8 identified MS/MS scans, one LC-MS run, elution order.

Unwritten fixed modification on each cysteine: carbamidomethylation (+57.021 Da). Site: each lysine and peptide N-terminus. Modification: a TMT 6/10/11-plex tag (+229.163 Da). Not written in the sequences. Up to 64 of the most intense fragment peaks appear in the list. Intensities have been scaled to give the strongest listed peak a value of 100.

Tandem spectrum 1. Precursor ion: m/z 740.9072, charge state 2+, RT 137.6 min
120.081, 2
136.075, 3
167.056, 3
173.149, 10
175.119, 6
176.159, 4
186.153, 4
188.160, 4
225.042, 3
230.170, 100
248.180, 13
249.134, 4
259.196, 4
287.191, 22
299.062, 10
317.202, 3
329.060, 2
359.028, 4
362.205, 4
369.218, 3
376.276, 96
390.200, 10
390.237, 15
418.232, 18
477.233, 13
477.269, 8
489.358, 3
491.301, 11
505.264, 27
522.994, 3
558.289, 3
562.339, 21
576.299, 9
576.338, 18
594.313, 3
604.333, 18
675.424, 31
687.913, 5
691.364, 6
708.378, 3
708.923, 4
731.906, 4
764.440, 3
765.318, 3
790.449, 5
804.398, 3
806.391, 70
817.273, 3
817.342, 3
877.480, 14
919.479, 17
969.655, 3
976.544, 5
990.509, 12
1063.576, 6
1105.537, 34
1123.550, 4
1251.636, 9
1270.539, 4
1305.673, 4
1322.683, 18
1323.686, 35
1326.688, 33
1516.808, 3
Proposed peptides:
1) GMSVSDLADK - very high
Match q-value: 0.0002
Precursor neutral mass: 1479.800 Da
Order not fixed by the main ion series: none
Interpreted peaks:
120.081, 2 <unassigned>
136.075, 3 <unassigned>
167.056, 3 <unassigned>
173.149, 10 <unassigned>
175.119, 6 <unassigned>
176.159, 4 <unassigned>
186.153, 4 <unassigned>
188.160, 4 <unassigned>
225.042, 3 <unassigned>
230.170, 100 <cleaved tag>
248.180, 13 <unassigned>
249.134, 4 <unassigned>
259.196, 4 <a1>
287.191, 22 <b1>
299.062, 10 <unassigned>
317.202, 3 <unassigned>
329.060, 2 <unassigned>
359.028, 4 <unassigned>
362.205, 4 <unassigned>
369.218, 3 <unassigned>
376.276, 96 <y1>
390.200, 10 <unassigned>
390.237, 15 <a2>
418.232, 18 <b2>
477.233, 13 <unassigned>
477.269, 8 <a3>
489.358, 3 <unassigned>
491.301, 11 <y2>
505.264, 27 <b3>
522.994, 3 <unassigned>
558.289, 3 <unassigned>
562.339, 21 <y3>
576.299, 9 <unassigned>
576.338, 18 <a4>
594.313, 3 <unassigned>
604.333, 18 <b4>
675.424, 31 <y4>
687.913, 5 <unassigned>
691.364, 6 <b5>
708.378, 3 <unassigned>
708.923, 4 <unassigned>
731.906, 4 <precursor-18^2>
764.440, 3 <unassigned>
765.318, 3 <unassigned>
790.449, 5 <y5>
804.398, 3 <unassigned>
806.391, 70 <b6>
817.273, 3 <unassigned>
817.342, 3 <unassigned>
877.480, 14 <y6>
919.479, 17 <b7>
969.655, 3 <unassigned>
976.544, 5 <y7>
990.509, 12 <b8>
1063.576, 6 <y8>
1105.537, 34 <b9>
1123.550, 4 <unassigned>
1251.636, 9 <unassigned>
1270.539, 4 <unassigned>
1305.673, 4 <unassigned>
1322.683, 18 <unassigned>
1323.686, 35 <unassigned>
1326.688, 33 <unassigned>
1516.808, 3 <unassigned>

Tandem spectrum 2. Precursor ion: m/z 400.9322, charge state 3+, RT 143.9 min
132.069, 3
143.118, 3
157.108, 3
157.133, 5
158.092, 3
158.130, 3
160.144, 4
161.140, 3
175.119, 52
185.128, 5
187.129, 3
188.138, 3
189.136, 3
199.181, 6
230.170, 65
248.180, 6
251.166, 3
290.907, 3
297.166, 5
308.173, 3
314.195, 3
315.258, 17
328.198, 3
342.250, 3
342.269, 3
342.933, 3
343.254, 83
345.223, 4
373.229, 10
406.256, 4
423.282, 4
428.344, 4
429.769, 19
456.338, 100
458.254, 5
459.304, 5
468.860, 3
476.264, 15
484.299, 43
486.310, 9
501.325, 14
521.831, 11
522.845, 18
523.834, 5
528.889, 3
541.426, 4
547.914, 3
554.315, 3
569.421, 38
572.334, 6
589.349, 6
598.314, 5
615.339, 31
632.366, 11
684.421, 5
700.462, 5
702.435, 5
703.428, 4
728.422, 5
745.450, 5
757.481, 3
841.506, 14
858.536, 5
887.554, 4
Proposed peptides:
1) ILLMGLRR - very high
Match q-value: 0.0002
Precursor neutral mass: 1199.775 Da
Order not fixed by the main ion series: L6-R7
Interpreted peaks:
132.069, 3 <unassigned>
143.118, 3 <unassigned>
157.108, 3 <y1-18>
157.133, 5 <unassigned>
158.092, 3 <y1-17>
158.130, 3 <unassigned>
160.144, 4 <unassigned>
161.140, 3 <unassigned>
175.119, 52 <y1>
185.128, 5 <unassigned>
187.129, 3 <unassigned>
188.138, 3 <unassigned>
189.136, 3 <unassigned>
199.181, 6 <unassigned>
230.170, 65 <cleaved tag>
248.180, 6 <unassigned>
251.166, 3 <y4^2>
290.907, 3 <unassigned>
297.166, 5 <unassigned>
308.173, 3 <y5-17^2>
314.195, 3 <y2-17>
315.258, 17 <a1>
328.198, 3 <unassigned>
342.250, 3 <unassigned>
342.269, 3 <unassigned>
342.933, 3 <unassigned>
343.254, 83 <b1>
345.223, 4 <unassigned>
373.229, 10 <y6^2>
406.256, 4 <unassigned>
423.282, 4 <unassigned>
428.344, 4 <a2>
429.769, 19 <y7^2>
456.338, 100 <b2>
458.254, 5 <int. MGLR>
459.304, 5 <unassigned>
468.860, 3 <unassigned>
476.264, 15 <unassigned>
484.299, 43 <y4-17>
486.310, 9 <unassigned>
501.325, 14 <y4>
521.831, 11 <unassigned>
522.845, 18 <unassigned>
523.834, 5 <unassigned>
528.889, 3 <unassigned>
541.426, 4 <a3>
547.914, 3 <unassigned>
554.315, 3 <unassigned>
569.421, 38 <b3>
572.334, 6 <unassigned>
589.349, 6 <unassigned>
598.314, 5 <unassigned>
615.339, 31 <y5-17>
632.366, 11 <y5>
684.421, 5 <unassigned>
700.462, 5 <b4>
702.435, 5 <unassigned>
703.428, 4 <unassigned>
728.422, 5 <y6-17>
745.450, 5 <y6>
757.481, 3 <b5>
841.506, 14 <y7-17>
858.536, 5 <y7>
887.554, 4 <unassigned>

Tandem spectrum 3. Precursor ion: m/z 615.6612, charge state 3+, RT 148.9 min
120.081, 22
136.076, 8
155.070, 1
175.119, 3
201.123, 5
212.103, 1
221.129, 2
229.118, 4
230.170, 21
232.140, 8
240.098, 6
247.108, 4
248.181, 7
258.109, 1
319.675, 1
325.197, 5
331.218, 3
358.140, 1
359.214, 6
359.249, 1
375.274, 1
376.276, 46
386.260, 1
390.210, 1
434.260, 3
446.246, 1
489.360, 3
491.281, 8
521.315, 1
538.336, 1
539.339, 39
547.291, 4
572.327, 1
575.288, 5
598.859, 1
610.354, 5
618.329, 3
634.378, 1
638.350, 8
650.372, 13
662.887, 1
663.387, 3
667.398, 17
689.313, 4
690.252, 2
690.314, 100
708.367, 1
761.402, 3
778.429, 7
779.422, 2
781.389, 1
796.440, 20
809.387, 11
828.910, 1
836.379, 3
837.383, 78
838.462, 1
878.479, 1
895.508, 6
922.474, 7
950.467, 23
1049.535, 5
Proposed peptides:
1) ESEDFIVEQYK - very high
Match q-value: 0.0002
Precursor neutral mass: 1843.962 Da
Order not fixed by the main ion series: none
Interpreted peaks:
120.081, 22 <immonium F>
136.076, 8 <immonium Y>
155.070, 1 <unassigned>
175.119, 3 <unassigned>
201.123, 5 <int. VE-28>
212.103, 1 <unassigned>
221.129, 2 <unassigned>
229.118, 4 <int. VE>
230.170, 21 <cleaved tag>
232.140, 8 <unassigned>
240.098, 6 <int. EQ-18>
247.108, 4 <unassigned>
248.181, 7 <unassigned>
258.109, 1 <int. EQ>
319.675, 1 <unassigned>
325.197, 5 <unassigned>
331.218, 3 <a1>
358.140, 1 <unassigned>
359.214, 6 <b1>
359.249, 1 <y1-17>
375.274, 1 <unassigned>
376.276, 46 <y1>
386.260, 1 <unassigned>
390.210, 1 <y4-17^2>
434.260, 3 <unassigned>
446.246, 1 <b2>
489.360, 3 <unassigned>
491.281, 8 <unassigned>
521.315, 1 <unassigned>
538.336, 1 <unassigned>
539.339, 39 <y2>
547.291, 4 <a3>
572.327, 1 <unassigned>
575.288, 5 <b3>
598.859, 1 <unassigned>
610.354, 5 <unassigned>
618.329, 3 <unassigned>
634.378, 1 <unassigned>
638.350, 8 <unassigned>
650.372, 13 <y3-17>
662.887, 1 <unassigned>
663.387, 3 <unassigned>
667.398, 17 <y3>
689.313, 4 <unassigned>
690.252, 2 <unassigned>
690.314, 100 <b4>
708.367, 1 <unassigned>
761.402, 3 <unassigned>
778.429, 7 <y4-18>
779.422, 2 <unassigned>
781.389, 1 <unassigned>
796.440, 20 <y4>
809.387, 11 <a5>
828.910, 1 <unassigned>
836.379, 3 <unassigned>
837.383, 78 <b5>
838.462, 1 <unassigned>
878.479, 1 <y5-17>
895.508, 6 <y5>
922.474, 7 <a6>
950.467, 23 <b6>
1049.535, 5 <b7>

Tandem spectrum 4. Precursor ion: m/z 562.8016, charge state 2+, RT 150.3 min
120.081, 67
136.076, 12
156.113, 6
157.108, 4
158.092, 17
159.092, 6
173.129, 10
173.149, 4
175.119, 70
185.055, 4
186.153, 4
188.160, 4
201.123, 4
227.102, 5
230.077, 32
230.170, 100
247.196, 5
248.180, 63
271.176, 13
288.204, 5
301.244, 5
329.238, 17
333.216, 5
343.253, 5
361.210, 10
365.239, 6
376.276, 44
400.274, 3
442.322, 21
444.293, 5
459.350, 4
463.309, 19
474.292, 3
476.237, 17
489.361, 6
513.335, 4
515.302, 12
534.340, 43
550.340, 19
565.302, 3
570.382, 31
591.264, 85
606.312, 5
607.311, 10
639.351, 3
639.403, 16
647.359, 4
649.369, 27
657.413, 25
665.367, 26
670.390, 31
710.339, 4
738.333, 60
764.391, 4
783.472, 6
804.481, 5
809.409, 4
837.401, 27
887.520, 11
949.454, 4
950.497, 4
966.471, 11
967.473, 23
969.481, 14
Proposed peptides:
1) MDDFVLR - very high
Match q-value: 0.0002
Precursor neutral mass: 1123.589 Da
Order not fixed by the main ion series: none
Interpreted peaks:
120.081, 67 <immonium F>
136.076, 12 <unassigned>
156.113, 6 <unassigned>
157.108, 4 <y1-18>
158.092, 17 <y1-17>
159.092, 6 <unassigned>
173.129, 10 <unassigned>
173.149, 4 <unassigned>
175.119, 70 <y1>
185.055, 4 <unassigned>
186.153, 4 <unassigned>
188.160, 4 <unassigned>
201.123, 4 <unassigned>
227.102, 5 <unassigned>
230.077, 32 <unassigned>
230.170, 100 <cleaved tag>
247.196, 5 <unassigned>
248.180, 63 <unassigned>
271.176, 13 <y2-17>
288.204, 5 <y2>
301.244, 5 <unassigned>
329.238, 17 <unassigned>
333.216, 5 <a1>
343.253, 5 <unassigned>
361.210, 10 <b1>
365.239, 6 <unassigned>
376.276, 44 <unassigned>
400.274, 3 <unassigned>
442.322, 21 <unassigned>
444.293, 5 <unassigned>
459.350, 4 <unassigned>
463.309, 19 <unassigned>
474.292, 3 <unassigned>
476.237, 17 <b2>
489.361, 6 <unassigned>
513.335, 4 <unassigned>
515.302, 12 <unassigned>
534.340, 43 <y4>
550.340, 19 <unassigned>
565.302, 3 <unassigned>
570.382, 31 <unassigned>
591.264, 85 <b3>
606.312, 5 <unassigned>
607.311, 10 <unassigned>
639.351, 3 <unassigned>
639.403, 16 <unassigned>
647.359, 4 <unassigned>
649.369, 27 <y5>
657.413, 25 <unassigned>
665.367, 26 <unassigned>
670.390, 31 <unassigned>
710.339, 4 <a4>
738.333, 60 <b4>
764.391, 4 <y6>
783.472, 6 <unassigned>
804.481, 5 <unassigned>
809.409, 4 <a5>
837.401, 27 <b5>
887.520, 11 <unassigned>
949.454, 4 <unassigned>
950.497, 4 <unassigned>
966.471, 11 <unassigned>
967.473, 23 <unassigned>
969.481, 14 <unassigned>

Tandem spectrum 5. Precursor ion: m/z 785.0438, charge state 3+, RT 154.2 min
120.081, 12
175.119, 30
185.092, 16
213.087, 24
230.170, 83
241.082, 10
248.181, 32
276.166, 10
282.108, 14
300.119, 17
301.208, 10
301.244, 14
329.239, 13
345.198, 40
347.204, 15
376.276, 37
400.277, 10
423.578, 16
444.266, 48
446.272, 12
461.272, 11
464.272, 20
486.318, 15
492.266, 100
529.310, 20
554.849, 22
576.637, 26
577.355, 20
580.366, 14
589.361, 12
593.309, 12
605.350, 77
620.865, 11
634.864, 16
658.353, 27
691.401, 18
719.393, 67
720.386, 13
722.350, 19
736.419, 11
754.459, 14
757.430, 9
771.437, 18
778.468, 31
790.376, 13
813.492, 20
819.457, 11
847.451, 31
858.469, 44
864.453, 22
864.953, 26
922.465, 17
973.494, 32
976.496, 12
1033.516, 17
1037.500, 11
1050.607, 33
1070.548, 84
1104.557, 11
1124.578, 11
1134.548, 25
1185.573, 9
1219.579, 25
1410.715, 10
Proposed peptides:
1) DFLNQEGADPDSIEM[+15.9949]VATR - very high
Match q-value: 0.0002
Precursor neutral mass: 2352.110 Da
Order not fixed by the main ion series: S12-I13
Interpreted peaks:
120.081, 12 <immonium F>
175.119, 30 <y1>
185.092, 16 <unassigned>
213.087, 24 <unassigned>
230.170, 83 <cleaved tag>
241.082, 10 <unassigned>
248.181, 32 <unassigned>
276.166, 10 <y2>
282.108, 14 <int. PDS-18>
300.119, 17 <int. PDS>
301.208, 10 <unassigned>
301.244, 14 <unassigned>
329.239, 13 <unassigned>
345.198, 40 <b1>
347.204, 15 <y3>
376.276, 37 <unassigned>
400.277, 10 <unassigned>
423.578, 16 <unassigned>
444.266, 48 <unassigned>
446.272, 12 <y4>
461.272, 11 <unassigned>
464.272, 20 <a2>
486.318, 15 <unassigned>
492.266, 100 <b2>
529.310, 20 <y5-64>
554.849, 22 <unassigned>
576.637, 26 <unassigned>
577.355, 20 <a3>
580.366, 14 <unassigned>
589.361, 12 <unassigned>
593.309, 12 <y5>
605.350, 77 <b3>
620.865, 11 <unassigned>
634.864, 16 <unassigned>
658.353, 27 <y6-64>
691.401, 18 <a4>
719.393, 67 <b4>
720.386, 13 <unassigned>
722.350, 19 <y6>
736.419, 11 <unassigned>
754.459, 14 <unassigned>
757.430, 9 <unassigned>
771.437, 18 <y7-64>
778.468, 31 <unassigned>
790.376, 13 <unassigned>
813.492, 20 <unassigned>
819.457, 11 <a5>
847.451, 31 <b5>
858.469, 44 <y8-64>
864.453, 22 <unassigned>
864.953, 26 <unassigned>
922.465, 17 <y8>
973.494, 32 <y9-64>
976.496, 12 <b6>
1033.516, 17 <b7>
1037.500, 11 <y9>
1050.607, 33 <unassigned>
1070.548, 84 <y10-64>
1104.557, 11 <b8>
1124.578, 11 <unassigned>
1134.548, 25 <y10>
1185.573, 9 <y11-64>
1219.579, 25 <b9>
1410.715, 10 <unassigned>

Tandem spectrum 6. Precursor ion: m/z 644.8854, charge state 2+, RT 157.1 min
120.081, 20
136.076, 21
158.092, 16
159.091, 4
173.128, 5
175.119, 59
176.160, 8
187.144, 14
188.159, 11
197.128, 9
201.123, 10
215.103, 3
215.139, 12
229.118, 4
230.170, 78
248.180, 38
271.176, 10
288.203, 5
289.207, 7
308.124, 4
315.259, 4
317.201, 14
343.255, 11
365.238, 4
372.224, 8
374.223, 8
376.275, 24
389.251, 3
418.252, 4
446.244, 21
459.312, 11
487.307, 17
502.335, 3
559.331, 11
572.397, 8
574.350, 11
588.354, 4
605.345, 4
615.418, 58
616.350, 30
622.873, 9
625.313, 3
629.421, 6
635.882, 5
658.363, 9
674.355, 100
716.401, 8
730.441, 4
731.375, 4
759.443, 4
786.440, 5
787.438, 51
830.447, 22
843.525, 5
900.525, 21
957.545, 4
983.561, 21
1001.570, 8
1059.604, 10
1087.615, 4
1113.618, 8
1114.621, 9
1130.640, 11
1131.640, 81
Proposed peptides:
1) SEIDLLTIR - very high
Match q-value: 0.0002
Precursor neutral mass: 1287.756 Da
Order not fixed by the main ion series: none
Interpreted peaks:
120.081, 20 <unassigned>
136.076, 21 <unassigned>
158.092, 16 <y1-17>
159.091, 4 <unassigned>
173.128, 5 <unassigned>
175.119, 59 <y1>
176.160, 8 <unassigned>
187.144, 14 <int. LT-28>
188.159, 11 <unassigned>
197.128, 9 <int. LT-18>
201.123, 10 <int. ID-28>
215.103, 3 <unassigned>
215.139, 12 <int. LT>
229.118, 4 <int. ID>
230.170, 78 <cleaved tag>
248.180, 38 <unassigned>
271.176, 10 <y2-17>
288.203, 5 <y2>
289.207, 7 <a1>
308.124, 4 <unassigned>
315.259, 4 <unassigned>
317.201, 14 <b1>
343.255, 11 <unassigned>
365.238, 4 <unassigned>
372.224, 8 <y3-17>
374.223, 8 <unassigned>
376.275, 24 <unassigned>
389.251, 3 <y3>
418.252, 4 <a2>
446.244, 21 <b2>
459.312, 11 <unassigned>
487.307, 17 <unassigned>
502.335, 3 <y4>
559.331, 11 <b3>
572.397, 8 <unassigned>
574.350, 11 <unassigned>
588.354, 4 <unassigned>
605.345, 4 <unassigned>
615.418, 58 <y5>
616.350, 30 <unassigned>
622.873, 9 <unassigned>
625.313, 3 <unassigned>
629.421, 6 <unassigned>
635.882, 5 <precursor-18^2>
658.363, 9 <unassigned>
674.355, 100 <b4>
716.401, 8 <unassigned>
730.441, 4 <y6>
731.375, 4 <unassigned>
759.443, 4 <a5>
786.440, 5 <unassigned>
787.438, 51 <b5>
830.447, 22 <unassigned>
843.525, 5 <y7>
900.525, 21 <b6>
957.545, 4 <unassigned>
983.561, 21 <b7-18>
1001.570, 8 <b7>
1059.604, 10 <unassigned>
1087.615, 4 <unassigned>
1113.618, 8 <unassigned>
1114.621, 9 <unassigned>
1130.640, 11 <unassigned>
1131.640, 81 <unassigned>

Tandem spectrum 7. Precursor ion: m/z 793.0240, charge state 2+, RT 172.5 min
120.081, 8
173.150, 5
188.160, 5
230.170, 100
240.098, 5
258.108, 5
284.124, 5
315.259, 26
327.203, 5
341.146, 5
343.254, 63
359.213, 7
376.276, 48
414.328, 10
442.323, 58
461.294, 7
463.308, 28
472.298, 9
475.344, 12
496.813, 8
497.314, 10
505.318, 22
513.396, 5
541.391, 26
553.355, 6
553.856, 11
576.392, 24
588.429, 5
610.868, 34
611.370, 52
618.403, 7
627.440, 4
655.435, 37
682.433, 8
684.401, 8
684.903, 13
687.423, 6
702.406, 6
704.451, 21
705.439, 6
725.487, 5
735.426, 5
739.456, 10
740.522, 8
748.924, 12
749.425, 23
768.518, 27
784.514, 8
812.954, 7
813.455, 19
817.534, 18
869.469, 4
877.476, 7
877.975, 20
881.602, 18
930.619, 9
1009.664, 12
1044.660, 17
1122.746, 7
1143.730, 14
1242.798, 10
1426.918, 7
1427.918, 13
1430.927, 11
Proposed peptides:
1) LVVNLLQLSK - very high
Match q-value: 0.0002
Precursor neutral mass: 1584.033 Da
Order not fixed by the main ion series: none
Interpreted peaks:
120.081, 8 <unassigned>
173.150, 5 <unassigned>
188.160, 5 <unassigned>
230.170, 100 <cleaved tag>
240.098, 5 <unassigned>
258.108, 5 <unassigned>
284.124, 5 <unassigned>
315.259, 26 <a1>
327.203, 5 <int. VNL>
341.146, 5 <unassigned>
343.254, 63 <b1>
359.213, 7 <unassigned>
376.276, 48 <y1>
414.328, 10 <a2>
442.323, 58 <b2>
461.294, 7 <unassigned>
463.308, 28 <y2>
472.298, 9 <unassigned>
475.344, 12 <unassigned>
496.813, 8 <unassigned>
497.314, 10 <unassigned>
505.318, 22 <unassigned>
513.396, 5 <a3>
541.391, 26 <b3>
553.355, 6 <unassigned>
553.856, 11 <unassigned>
576.392, 24 <y3>
588.429, 5 <unassigned>
610.868, 34 <unassigned>
611.370, 52 <unassigned>
618.403, 7 <unassigned>
627.440, 4 <a4>
655.435, 37 <b4>
682.433, 8 <unassigned>
684.401, 8 <unassigned>
684.903, 13 <unassigned>
687.423, 6 <y4-17>
702.406, 6 <unassigned>
704.451, 21 <y4>
705.439, 6 <unassigned>
725.487, 5 <unassigned>
735.426, 5 <unassigned>
739.456, 10 <unassigned>
740.522, 8 <a5>
748.924, 12 <unassigned>
749.425, 23 <unassigned>
768.518, 27 <b5>
784.514, 8 <precursor-17^2>
812.954, 7 <unassigned>
813.455, 19 <unassigned>
817.534, 18 <y5>
869.469, 4 <unassigned>
877.476, 7 <unassigned>
877.975, 20 <unassigned>
881.602, 18 <b6>
930.619, 9 <y6>
1009.664, 12 <b7>
1044.660, 17 <y7>
1122.746, 7 <b8>
1143.730, 14 <y8>
1242.798, 10 <y9>
1426.918, 7 <unassigned>
1427.918, 13 <unassigned>
1430.927, 11 <unassigned>

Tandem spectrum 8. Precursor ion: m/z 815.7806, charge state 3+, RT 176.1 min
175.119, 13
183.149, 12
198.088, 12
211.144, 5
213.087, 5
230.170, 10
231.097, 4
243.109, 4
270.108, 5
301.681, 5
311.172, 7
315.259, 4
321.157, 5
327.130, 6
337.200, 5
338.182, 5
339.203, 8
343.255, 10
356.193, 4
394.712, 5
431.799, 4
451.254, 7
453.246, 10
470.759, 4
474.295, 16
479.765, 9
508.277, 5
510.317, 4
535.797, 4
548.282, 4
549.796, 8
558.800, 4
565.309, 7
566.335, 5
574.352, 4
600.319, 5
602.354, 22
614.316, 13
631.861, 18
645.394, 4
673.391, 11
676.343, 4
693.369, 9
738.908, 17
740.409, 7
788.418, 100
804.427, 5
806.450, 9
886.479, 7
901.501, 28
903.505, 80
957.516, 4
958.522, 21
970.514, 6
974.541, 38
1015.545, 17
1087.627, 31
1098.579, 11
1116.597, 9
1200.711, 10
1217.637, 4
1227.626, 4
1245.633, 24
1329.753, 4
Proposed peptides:
1) LMQADLGGTEILAPLQNIYR - very high
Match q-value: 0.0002
Precursor neutral mass: 2444.320 Da
Order not fixed by the main ion series: N17-I18
Interpreted peaks:
175.119, 13 <y1>
183.149, 12 <int. PL-28>
198.088, 12 <unassigned>
211.144, 5 <int. PL>
213.087, 5 <int. TE-18>
230.170, 10 <cleaved tag>
231.097, 4 <int. TE>
243.109, 4 <int. QN>
270.108, 5 <unassigned>
301.681, 5 <unassigned>
311.172, 7 <unassigned>
315.259, 4 <a1>
321.157, 5 <y2-17>
327.130, 6 <unassigned>
337.200, 5 <unassigned>
338.182, 5 <y2>
339.203, 8 <int. PLQ>
343.255, 10 <b1>
356.193, 4 <int. LQN>
394.712, 5 <unassigned>
431.799, 4 <unassigned>
451.254, 7 <unassigned>
453.246, 10 <int. PLQN>
470.759, 4 <unassigned>
474.295, 16 <b2>
479.765, 9 <unassigned>
508.277, 5 <unassigned>
510.317, 4 <unassigned>
535.797, 4 <unassigned>
548.282, 4 <y4-17>
549.796, 8 <unassigned>
558.800, 4 <unassigned>
565.309, 7 <y4>
566.335, 5 <unassigned>
574.352, 4 <unassigned>
600.319, 5 <unassigned>
602.354, 22 <b3>
614.316, 13 <unassigned>
631.861, 18 <unassigned>
645.394, 4 <a4>
673.391, 11 <b4>
676.343, 4 <y5-17>
693.369, 9 <y5>
738.908, 17 <unassigned>
740.409, 7 <unassigned>
788.418, 100 <b5>
804.427, 5 <unassigned>
806.450, 9 <y6>
886.479, 7 <y7-17>
901.501, 28 <b6>
903.505, 80 <y7>
957.516, 4 <y8-17>
958.522, 21 <b7>
970.514, 6 <unassigned>
974.541, 38 <y8>
1015.545, 17 <b8>
1087.627, 31 <y9>
1098.579, 11 <b9-18>
1116.597, 9 <b9>
1200.711, 10 <y10>
1217.637, 4 <a10>
1227.626, 4 <b10-18>
1245.633, 24 <b10>
1329.753, 4 <y11>

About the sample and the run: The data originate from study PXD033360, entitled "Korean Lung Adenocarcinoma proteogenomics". organism=Homo sapiens. Experimental condition: material: lung tissue; clinical group: never-smoker lung adenocarcinoma without EGFR or ALK alteration; extract: tryptic peptides, high-pH reversed-phase fraction, global proteome; fraction: 16. Proteolytic enzyme: trypsin. How were the spectra acquired? On Q Exactive, using HCD.